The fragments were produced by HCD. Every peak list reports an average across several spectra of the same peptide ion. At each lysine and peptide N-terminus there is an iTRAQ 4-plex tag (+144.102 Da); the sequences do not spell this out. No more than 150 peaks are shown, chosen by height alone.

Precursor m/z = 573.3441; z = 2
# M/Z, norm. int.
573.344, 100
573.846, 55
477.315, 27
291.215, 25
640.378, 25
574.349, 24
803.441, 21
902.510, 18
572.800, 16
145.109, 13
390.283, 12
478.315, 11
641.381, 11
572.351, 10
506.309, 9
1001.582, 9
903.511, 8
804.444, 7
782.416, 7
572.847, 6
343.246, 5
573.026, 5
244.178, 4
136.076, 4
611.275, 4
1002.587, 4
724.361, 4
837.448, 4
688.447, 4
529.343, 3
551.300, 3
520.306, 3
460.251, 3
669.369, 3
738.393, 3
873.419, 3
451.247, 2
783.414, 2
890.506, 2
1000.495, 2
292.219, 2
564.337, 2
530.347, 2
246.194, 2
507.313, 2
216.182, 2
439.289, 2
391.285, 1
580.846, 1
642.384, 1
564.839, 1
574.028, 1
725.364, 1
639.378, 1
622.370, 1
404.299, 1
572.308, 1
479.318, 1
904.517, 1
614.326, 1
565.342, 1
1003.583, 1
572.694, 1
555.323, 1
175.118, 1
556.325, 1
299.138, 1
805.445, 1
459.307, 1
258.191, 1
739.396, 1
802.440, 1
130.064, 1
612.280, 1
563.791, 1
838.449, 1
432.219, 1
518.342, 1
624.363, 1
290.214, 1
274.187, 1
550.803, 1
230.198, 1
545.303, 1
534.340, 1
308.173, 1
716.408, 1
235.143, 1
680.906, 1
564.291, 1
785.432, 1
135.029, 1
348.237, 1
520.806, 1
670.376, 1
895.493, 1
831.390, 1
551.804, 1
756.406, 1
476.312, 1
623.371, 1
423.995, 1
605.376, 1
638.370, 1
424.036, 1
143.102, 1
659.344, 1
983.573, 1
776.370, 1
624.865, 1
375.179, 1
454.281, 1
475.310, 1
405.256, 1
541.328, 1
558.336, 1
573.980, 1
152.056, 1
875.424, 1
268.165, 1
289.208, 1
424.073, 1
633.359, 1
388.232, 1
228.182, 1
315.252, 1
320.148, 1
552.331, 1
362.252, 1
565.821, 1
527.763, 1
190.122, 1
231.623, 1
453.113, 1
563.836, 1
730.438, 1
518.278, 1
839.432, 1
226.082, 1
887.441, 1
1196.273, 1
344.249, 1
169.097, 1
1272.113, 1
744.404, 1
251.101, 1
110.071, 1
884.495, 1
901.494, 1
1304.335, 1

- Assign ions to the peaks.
  m/z 573.344: parent++
m/z 573.846: parent++ isotope
m/z 477.315: y3
m/z 291.215: y1
m/z 640.378: y4
m/z 574.349: parent++ 2nd isotope
m/z 803.441: y5
m/z 902.510: y6
m/z 145.109: cleaved tag
m/z 390.283: y2
m/z 478.315: y3 isotope
m/z 641.381: a4
m/z 506.309: b3
m/z 903.511: y6 isotope
m/z 804.444: y5 isotope
m/z 343.246: b2
m/z 244.178: b1
m/z 136.076: imm. Y
m/z 669.369: b4
m/z 738.393: b5-H2O
m/z 292.219: y1 isotope
m/z 564.337: parent-H2O++
m/z 507.313: b3 isotope
m/z 216.182: a1
m/z 391.285: y2 isotope
m/z 642.384: a4 isotope
m/z 564.839: parent-H2O++ isotope
m/z 622.370: y4-H2O
m/z 479.318: y3 2nd isotope
m/z 904.517: y6 2nd isotope
m/z 565.342: parent-H2O++ 2nd isotope
m/z 805.445: y5 2nd isotope
m/z 459.307: y3-H2O
m/z 739.396: b5-H2O isotope
m/z 274.187: y1-NH3
m/z 785.432: y5-H2O
m/z 670.376: b4 isotope
m/z 756.406: b5
m/z 623.371: y4-H2O isotope
m/z 315.252: a2
m/z 344.249: b2 isotope
m/z 251.101: int YS
m/z 884.495: y6-H2O

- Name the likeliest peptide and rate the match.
  VVYYSVK, firm, 99%

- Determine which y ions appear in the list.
  y1, y2, y3, y4, y5 and y6.

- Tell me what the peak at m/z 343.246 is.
  Identity of m/z 343.246: b2 - the first 2 residues (VV), charge 1+.